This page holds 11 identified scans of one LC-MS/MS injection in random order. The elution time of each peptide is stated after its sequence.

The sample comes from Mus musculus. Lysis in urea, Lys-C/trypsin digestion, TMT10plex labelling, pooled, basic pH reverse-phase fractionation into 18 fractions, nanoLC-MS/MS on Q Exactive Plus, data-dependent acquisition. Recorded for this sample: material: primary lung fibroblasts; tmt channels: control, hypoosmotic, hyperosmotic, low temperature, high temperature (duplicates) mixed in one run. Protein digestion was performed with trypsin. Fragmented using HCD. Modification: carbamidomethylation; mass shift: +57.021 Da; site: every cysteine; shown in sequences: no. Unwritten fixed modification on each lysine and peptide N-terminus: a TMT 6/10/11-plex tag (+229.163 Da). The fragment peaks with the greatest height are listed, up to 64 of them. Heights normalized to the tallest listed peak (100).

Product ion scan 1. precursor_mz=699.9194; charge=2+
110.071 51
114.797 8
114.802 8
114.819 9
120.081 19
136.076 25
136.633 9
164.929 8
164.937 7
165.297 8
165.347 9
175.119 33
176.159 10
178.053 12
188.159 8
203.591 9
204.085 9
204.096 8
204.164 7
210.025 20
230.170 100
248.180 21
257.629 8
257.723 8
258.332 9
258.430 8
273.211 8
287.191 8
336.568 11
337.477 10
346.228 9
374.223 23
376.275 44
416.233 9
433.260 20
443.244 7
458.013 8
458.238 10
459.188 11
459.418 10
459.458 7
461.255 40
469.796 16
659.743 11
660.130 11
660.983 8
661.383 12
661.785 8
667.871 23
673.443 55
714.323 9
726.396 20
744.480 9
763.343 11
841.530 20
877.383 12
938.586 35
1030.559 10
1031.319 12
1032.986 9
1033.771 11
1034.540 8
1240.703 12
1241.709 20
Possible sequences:
1. GSSPPAPSLK	99%
Peak identities: intact tag = 230.170; y4 = 673.443; y1 = 376.275; b3 = 461.255; y7 = 938.586; b2 = 374.223; a3 = 433.260; y6 = 841.530; b6 = 726.396; y7^2+ = 469.796; y5 = 744.480; a2 = 346.228; b1 = 287.191; b3-H2O = 443.244
Elution time: 67.1 minutes

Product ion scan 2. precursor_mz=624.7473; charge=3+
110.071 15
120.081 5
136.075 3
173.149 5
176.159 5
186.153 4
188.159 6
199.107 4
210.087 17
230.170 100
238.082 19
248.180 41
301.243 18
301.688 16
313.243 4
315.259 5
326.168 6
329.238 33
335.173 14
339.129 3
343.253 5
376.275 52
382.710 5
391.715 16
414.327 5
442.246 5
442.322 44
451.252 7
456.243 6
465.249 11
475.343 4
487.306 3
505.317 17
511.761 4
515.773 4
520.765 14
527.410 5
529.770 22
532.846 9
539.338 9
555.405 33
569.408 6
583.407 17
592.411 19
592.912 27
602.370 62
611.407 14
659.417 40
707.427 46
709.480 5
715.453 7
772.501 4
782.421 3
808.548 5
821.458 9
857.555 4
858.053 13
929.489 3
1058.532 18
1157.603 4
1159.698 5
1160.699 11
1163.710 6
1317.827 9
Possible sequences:
1. VLLPGVKPAYK	99%
Peak identities: intact tag = 230.170; y1 = 376.275; y4 = 707.427; b2 = 442.322; y8^2+ = 659.417; b1 = 329.238; b3 = 555.405; a1 = 301.243; b7^2+ = 583.407; PGVK internal = 611.407; y5^2+ = 532.846; y2 = 539.338; y8 = 1317.827; b5 = 709.480; a3 = 527.410; a2 = 414.327; b6 = 808.548; y10^2+ = 772.501; imm Y = 136.075
Elution time: 119.5 minutes

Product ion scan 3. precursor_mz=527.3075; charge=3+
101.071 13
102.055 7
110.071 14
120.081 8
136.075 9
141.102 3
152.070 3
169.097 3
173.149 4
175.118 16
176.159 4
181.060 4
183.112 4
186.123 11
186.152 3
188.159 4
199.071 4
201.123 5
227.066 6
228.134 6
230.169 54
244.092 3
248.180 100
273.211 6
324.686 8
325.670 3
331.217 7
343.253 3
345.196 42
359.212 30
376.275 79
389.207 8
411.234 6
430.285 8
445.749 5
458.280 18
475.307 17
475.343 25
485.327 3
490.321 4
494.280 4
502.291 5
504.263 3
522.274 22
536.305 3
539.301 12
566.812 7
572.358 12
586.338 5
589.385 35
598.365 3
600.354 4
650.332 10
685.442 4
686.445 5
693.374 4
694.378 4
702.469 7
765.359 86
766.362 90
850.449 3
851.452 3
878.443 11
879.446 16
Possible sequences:
1. EYQDLLNVK	99%
Peak identities: b4 = 765.359; y1 = 376.275; intact tag = 230.169; y3 = 589.385; b1 = 359.212; y2 = 475.343; b2 = 522.274; imm Q = 101.071; y3-NH3 = 572.358; b5 = 878.443; b3 = 650.332; imm Y = 136.075; imm E = 102.055; a1 = 331.217; y4 = 702.469; y4-NH3 = 685.442; a2 = 494.280; b2-H2O = 504.263; a5 = 850.449
Elution time: 112.9 minutes

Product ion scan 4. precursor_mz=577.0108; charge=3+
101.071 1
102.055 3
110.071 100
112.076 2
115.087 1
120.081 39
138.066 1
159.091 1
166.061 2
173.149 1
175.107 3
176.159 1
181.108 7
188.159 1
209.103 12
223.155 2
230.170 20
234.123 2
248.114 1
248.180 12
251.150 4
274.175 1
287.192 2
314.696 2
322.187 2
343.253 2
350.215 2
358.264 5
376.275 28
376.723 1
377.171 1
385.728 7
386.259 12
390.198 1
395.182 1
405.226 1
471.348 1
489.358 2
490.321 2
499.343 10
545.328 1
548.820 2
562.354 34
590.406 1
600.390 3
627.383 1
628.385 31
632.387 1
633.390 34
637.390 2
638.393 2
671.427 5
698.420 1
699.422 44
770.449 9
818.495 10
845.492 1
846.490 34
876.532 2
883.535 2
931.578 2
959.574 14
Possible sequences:
1. GVIEAFLHAWK	99%
Peak identities: imm H = 110.071; b5 = 699.422; imm F = 120.081; y3 = 633.390; y2 = 562.354; b6 = 846.490; b4 = 628.385; y1 = 376.275; intact tag = 230.170; b7 = 959.574; HA internal = 209.103; b2 = 386.259; b3 = 499.343; a6 = 818.495; y4 = 770.449; y4^2+ = 385.728; HA-CO internal = 181.108; a5 = 671.427; a2 = 358.264; LH internal = 251.150; a4 = 600.390; imm E = 102.055; b1 = 287.192; LH-CO internal = 223.155; a7 = 931.578; b8^2+ = 548.820; LHA internal = 322.187; y5 = 883.535; a3 = 471.348; y2-NH3 = 545.328; HAW internal = 395.182; imm W = 159.091
Elution time: 148.0 minutes

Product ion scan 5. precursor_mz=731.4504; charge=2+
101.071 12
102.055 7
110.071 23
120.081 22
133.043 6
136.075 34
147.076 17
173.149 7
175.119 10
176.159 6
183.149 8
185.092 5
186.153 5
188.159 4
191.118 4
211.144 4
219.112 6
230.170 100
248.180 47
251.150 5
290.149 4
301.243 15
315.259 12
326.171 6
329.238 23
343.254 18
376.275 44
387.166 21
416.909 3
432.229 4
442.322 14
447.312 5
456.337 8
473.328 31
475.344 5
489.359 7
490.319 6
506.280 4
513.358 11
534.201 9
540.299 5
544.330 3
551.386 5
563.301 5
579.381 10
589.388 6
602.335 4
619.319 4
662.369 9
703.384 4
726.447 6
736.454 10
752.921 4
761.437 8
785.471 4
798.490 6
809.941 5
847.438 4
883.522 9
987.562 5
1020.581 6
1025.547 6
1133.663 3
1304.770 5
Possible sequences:
1. VLHFFNVK	99%
Peak identities: intact tag = 230.170; y1 = 376.275; b1 = 329.238; imm H = 110.071; imm F = 120.081; a1 = 301.243; b2 = 442.322; y4 = 736.454; b3 = 579.381; y5 = 883.522; y3 = 589.388; y6 = 1020.581; b4 = 726.447; a3 = 551.386; y2 = 475.344; b6 = 987.562; y7 = 1133.663
Elution time: 131.7 minutes

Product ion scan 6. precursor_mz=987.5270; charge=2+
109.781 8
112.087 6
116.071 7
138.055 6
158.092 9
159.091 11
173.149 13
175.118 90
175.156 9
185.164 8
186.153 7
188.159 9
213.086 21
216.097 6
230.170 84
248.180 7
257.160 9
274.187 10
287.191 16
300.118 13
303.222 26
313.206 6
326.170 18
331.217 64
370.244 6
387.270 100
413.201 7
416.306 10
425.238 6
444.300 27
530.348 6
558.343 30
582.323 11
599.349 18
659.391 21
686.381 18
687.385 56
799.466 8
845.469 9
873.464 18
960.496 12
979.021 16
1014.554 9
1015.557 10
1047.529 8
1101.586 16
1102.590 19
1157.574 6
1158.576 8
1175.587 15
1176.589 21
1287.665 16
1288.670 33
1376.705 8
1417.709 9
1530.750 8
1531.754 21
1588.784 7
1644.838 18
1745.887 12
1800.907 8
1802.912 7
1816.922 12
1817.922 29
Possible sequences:
1. TLNEWSSQISPDLVR	99%
Peak identities: y3 = 387.270; y1 = 175.118; intact tag = 230.170; b1 = 331.217; b4 = 687.385; b9 = 1288.670; b3 = 558.343; b2 = 444.300; a1 = 303.222; a4 = 659.391; b8 isotope = 1176.589; PD internal = 213.086; y10 isotope = 1102.590; PDL internal = 326.170; y5 = 599.349; y6 = 686.381; b5 = 873.464; y10 = 1101.586; y11 = 1287.665; b8 = 1175.587; SPD internal = 300.118; b6 = 960.496; y5-NH3 = 582.323; imm W = 159.091; y9 isotope = 1015.557; a2 = 416.306; y2 = 274.187; y2-NH3 = 257.160; y9 = 1014.554; a5 = 845.469; y1-NH3 = 158.092; b7 = 1047.529; b8-H2O isotope = 1158.576; y7 = 799.466; y13 = 1530.750; ISPD internal = 413.201; y3-NH3 = 370.244; imm R-NH3 = 112.087; b8-H2O = 1157.574; SQ internal = 216.097; a3 = 530.348; PDLV internal = 425.238
Elution time: 126.9 minutes

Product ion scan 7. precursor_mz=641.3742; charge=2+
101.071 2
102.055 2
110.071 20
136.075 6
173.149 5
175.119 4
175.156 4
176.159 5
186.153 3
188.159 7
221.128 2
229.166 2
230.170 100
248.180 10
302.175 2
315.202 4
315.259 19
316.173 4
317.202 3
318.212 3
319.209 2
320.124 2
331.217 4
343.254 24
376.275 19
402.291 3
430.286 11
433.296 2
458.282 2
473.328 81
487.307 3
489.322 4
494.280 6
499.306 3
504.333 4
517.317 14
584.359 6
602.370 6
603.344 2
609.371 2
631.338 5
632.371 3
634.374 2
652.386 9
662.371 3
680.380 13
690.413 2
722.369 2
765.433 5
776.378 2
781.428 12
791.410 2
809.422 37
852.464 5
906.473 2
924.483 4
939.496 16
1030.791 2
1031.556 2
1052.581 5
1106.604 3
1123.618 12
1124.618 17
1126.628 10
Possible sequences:
1. LSSYEPK	99%
Peak identities: intact tag = 230.170; y2 = 473.328; b5 = 809.422; b1 = 343.254; a1 = 315.259; y1 = 376.275; y6 = 939.496; b3 = 517.317; b4 = 680.380; a5 = 781.428; b2 = 430.286; a4 = 652.386; y3 = 602.370; y3-H2O = 584.359; imm Y = 136.075; y5 = 852.464; y4 = 765.433; a3 = 489.322; precursor-H2O^2+ = 632.371; a2 = 402.291; b4-H2O = 662.371; b3-H2O = 499.306; b6 = 906.473; imm E = 102.055; b5-H2O = 791.410
Elution time: 74.8 minutes

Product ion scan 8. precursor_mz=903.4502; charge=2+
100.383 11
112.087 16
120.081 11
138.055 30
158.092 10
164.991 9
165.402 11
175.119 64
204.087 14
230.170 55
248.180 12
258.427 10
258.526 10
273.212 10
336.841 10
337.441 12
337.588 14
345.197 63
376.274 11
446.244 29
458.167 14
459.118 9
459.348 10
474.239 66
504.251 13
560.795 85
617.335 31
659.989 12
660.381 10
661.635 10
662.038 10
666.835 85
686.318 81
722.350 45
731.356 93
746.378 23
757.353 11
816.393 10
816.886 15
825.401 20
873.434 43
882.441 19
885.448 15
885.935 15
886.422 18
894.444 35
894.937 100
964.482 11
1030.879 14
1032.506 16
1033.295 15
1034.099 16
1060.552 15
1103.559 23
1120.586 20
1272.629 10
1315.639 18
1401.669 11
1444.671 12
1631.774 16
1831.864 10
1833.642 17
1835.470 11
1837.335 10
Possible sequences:
1. DEPDAFRELGTGNR	99%
Peak identities: precursor-NH3^2+ = 894.937; y13^2+ = 731.356; y12^2+ = 666.835; y10^2+ = 560.795; b4 = 686.318; b2 = 474.239; y1 = 175.119; b1 = 345.197; intact tag = 230.170; b11-NH3^2+ = 722.350; precursor-H2O^2+ = 894.444; y6 = 617.335; a2 = 446.244; y7 = 746.378; y10-NH3 = 1103.559; y10 = 1120.586; y12-NH3 = 1315.639; b13 = 1631.774; imm R-NH3 = 112.087; y8-NH3 = 885.448; y5 = 504.251; y13-NH3 = 1444.671; b5 = 757.353; imm F = 120.081; b13^2+ = 816.393; y1-NH3 = 158.092
Elution time: 77.8 minutes

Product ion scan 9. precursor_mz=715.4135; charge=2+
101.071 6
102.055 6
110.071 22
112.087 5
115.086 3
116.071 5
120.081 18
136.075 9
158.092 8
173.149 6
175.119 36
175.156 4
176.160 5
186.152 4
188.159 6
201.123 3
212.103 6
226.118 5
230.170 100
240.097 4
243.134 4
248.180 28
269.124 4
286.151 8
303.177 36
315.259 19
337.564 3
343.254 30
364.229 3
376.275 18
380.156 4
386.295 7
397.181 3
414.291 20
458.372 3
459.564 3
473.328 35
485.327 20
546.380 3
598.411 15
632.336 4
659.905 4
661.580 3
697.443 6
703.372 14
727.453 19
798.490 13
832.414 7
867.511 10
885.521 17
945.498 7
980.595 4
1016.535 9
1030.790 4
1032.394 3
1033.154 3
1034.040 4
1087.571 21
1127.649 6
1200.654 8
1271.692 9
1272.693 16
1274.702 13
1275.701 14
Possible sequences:
1. LAALEASIEQR	99%
Peak identities: intact tag = 230.170; y2 = 303.177; y1 = 175.119; b1 = 343.254; y10 = 1087.571; b2 = 414.291; b3 = 485.327; a1 = 315.259; b5 = 727.453; b7 = 885.521; b4 = 598.411; y6 = 703.372; b6 = 798.490; b7-H2O = 867.511; y9 = 1016.535; y1-NH3 = 158.092; y2-NH3 = 286.151; a2 = 386.295; y7 = 832.414; y8 = 945.498; b9 = 1127.649; imm E = 102.055; imm Q = 101.071; imm R-NH3 = 112.087; b8-H2O = 980.595; y5 = 632.336; LE internal = 243.134; SI internal = 201.123
Elution time: 122.0 minutes

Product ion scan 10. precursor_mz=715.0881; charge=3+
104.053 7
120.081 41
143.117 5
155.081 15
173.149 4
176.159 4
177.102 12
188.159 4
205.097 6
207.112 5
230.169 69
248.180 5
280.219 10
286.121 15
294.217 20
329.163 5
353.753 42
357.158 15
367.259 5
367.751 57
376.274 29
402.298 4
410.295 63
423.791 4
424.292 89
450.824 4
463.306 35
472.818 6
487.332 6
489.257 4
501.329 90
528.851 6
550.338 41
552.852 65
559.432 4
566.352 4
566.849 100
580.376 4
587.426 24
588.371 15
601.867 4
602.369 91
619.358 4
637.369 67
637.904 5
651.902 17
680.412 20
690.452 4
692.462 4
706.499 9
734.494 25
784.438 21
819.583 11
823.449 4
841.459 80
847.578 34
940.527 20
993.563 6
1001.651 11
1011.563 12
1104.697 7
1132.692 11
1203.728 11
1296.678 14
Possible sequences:
1. KFLPGMAVGFSSSK	99%
Peak identities: b6^2+ = 566.849; b7^2+ = 602.369; b5^2+ = 501.329; b3^2+ = 424.292; y6 = 841.459; intact tag = 230.169; y4 = 637.369; b2^2+ = 367.751; y3 = 550.338; imm F = 120.081; y2 = 463.306; b3 = 847.578; y1 = 376.274; b2 = 734.494; b1 = 587.426; y5 = 784.438; b9^2+ = 680.412; b1^2+ = 294.217; y7 = 940.527; b8^2+ = 651.902; PGMA internal = 357.158; PGM internal = 286.121; PG internal = 155.081; y11 = 1296.678; GF-CO internal = 177.102; y8 = 1011.563; a3 = 819.583; b7 = 1203.728; b5 = 1001.651; b6 = 1132.692; a2 = 706.499; imm M = 104.053; a6 = 1104.697; b4^2+ = 472.818; GF internal = 205.097; y4-H2O = 619.358; a1 = 559.432; y6-H2O = 823.449
Elution time: 133.1 minutes

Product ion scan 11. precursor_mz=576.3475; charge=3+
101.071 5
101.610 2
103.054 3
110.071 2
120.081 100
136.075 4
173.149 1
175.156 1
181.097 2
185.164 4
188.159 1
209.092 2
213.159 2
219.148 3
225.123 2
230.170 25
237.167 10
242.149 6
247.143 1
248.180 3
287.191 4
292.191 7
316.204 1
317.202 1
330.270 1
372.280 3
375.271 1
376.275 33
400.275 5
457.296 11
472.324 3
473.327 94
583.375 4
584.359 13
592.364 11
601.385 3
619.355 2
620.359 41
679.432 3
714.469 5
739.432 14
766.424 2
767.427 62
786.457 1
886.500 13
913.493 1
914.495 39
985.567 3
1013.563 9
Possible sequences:
1. GIGYFFVLQPK	99%
Peak identities: imm F = 120.081; y2 = 473.327; b5 = 767.427; b4 = 620.359; b6 = 914.495; y1 = 376.275; intact tag = 230.170; a5 = 739.432; a6 = 886.500; y3-NH3 = 584.359; b3 = 457.296; a4 = 592.364; y2^2+ = 237.167; b7 = 1013.563; LQ internal = 242.149; b2 = 400.275; imm Q = 101.071; y4 = 714.469; y3-H2O = 583.375; VL-CO internal = 185.164; imm Y = 136.075; b1 = 287.191; y3 = 601.385; a7 = 985.567; a2 = 372.280; FV-CO internal = 219.148; VL internal = 213.159; FV internal = 247.143
Elution time: 145.5 minutes